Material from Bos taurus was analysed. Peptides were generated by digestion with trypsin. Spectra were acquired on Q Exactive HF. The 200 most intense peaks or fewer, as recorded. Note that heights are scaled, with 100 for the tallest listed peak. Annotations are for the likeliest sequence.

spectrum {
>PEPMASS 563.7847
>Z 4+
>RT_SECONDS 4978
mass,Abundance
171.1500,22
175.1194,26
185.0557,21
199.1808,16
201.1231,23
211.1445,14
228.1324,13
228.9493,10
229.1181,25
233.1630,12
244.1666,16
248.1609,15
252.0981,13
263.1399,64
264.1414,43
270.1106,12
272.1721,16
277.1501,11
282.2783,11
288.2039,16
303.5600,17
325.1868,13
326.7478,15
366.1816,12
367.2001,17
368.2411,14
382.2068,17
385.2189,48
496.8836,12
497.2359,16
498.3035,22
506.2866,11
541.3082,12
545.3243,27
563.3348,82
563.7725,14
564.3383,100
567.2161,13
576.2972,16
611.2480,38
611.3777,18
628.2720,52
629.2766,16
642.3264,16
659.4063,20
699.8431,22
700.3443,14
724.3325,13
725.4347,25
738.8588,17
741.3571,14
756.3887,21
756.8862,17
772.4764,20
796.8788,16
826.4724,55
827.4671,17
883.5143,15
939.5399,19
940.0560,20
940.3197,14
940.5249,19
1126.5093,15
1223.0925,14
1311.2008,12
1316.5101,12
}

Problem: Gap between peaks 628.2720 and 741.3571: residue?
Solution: The gap equals 113.0851 and corresponds to leucine or isoleucine (L/I), which has a residue mass of 113.0841.

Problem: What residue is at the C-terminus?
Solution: K = lysine.

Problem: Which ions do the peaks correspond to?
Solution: y2 (248.1609), b3-H2O (252.0981), b3 (270.1106), internal PLN (325.1868), internal GPLN (382.2068), y3 (385.2189), b5 (497.2359), y4 (498.3035), y11-NH3 2+ (576.2972), b6-NH3 (611.2480), y5 (611.3777), b6 (628.2720), b6 isotope (629.2766), y12 2+ (642.3264), y13 2+ (699.8431), y13 2+ isotope (700.3443), b7-NH3 (724.3325), y6 (725.4347), b7 (741.3571), y14 2+ (756.3887), y14 2+ isotope (756.8862), y7 (826.4724)

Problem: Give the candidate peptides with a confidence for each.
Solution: DGPLNMILDDGGDLTNLIHTK
Probability: 99%

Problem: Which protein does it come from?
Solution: Adenosylhomocysteinase (AHCY, Q3MHL4), residues 122 to 142.

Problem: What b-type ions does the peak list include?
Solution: b3, b5, b6 and b7.